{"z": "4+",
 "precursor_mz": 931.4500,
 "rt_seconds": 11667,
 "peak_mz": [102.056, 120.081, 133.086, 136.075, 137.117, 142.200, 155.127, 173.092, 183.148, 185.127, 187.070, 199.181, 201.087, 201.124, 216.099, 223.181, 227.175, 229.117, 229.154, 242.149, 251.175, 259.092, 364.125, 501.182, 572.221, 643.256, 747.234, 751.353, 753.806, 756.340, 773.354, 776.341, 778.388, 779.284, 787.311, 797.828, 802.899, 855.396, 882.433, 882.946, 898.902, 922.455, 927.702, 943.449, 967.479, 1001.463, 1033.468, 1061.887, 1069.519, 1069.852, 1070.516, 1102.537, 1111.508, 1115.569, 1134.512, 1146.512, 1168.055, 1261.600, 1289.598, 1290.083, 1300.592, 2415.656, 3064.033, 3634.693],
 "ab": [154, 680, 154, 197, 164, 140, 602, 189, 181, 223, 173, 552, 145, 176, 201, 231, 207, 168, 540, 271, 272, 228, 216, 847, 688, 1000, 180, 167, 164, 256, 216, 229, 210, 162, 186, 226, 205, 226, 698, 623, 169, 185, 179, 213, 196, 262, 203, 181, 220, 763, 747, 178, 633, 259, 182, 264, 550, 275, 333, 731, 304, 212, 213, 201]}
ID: LDLSSC[+57.0215]PQ[+0.9840]SRKDVLYTKAHETFGSSGTLAAYYR 40% or LDLSSC[+57.0215]PQSRKDVLYTKAHETFGSSGTLAAYYR isolated at M+1 5% or something else 55%
Measured neutral mass: 3721.771 Da
Peak assignments under the best match: 1069.852 y28+++; 229.117 b2; 773.354 b7; 882.433 b15++; 1070.516 y10-H2O; 201.124 a2; 102.056 Imm-E; 120.081 Imm-F; 136.075 Imm-Y

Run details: The sample analysed here came from Homo sapiens. Ions fragmented via HCD.